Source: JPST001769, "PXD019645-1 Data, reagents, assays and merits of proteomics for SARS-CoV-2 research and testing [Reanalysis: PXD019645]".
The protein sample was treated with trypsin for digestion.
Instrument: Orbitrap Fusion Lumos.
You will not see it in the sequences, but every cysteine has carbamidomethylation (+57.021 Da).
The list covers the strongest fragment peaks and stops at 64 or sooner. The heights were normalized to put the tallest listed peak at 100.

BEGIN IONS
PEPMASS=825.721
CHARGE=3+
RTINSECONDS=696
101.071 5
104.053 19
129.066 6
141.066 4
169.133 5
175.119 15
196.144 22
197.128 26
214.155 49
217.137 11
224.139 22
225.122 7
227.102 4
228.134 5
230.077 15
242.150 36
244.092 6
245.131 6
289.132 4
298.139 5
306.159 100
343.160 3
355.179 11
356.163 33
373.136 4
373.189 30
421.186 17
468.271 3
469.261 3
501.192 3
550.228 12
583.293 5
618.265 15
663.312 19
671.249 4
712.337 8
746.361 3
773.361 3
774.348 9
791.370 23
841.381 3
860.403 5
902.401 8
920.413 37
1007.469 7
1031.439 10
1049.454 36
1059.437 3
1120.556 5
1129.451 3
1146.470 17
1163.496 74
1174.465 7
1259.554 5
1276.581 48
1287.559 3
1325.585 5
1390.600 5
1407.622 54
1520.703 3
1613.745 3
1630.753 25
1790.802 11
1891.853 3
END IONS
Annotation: 175.119: y1, 618.265: y5, 746.361: y6, 860.403: y7, 1007.469: y8, 1120.556: y9, 1790.802: y15, 1891.853: y16, 230.077: b2, 343.160: b3, 774.348: y13-17^2, 101.071: imm. Q
Call: DNIQLTPEAEEDIFNKPECGR, 90%
Modified residues: only the fixed ones
Bonds covered: 10 of 20
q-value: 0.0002
Neutral mass: 2474.141 Da
Stretches of unproven order: D1-N2, Q4-L5, P7-D12, P17-G20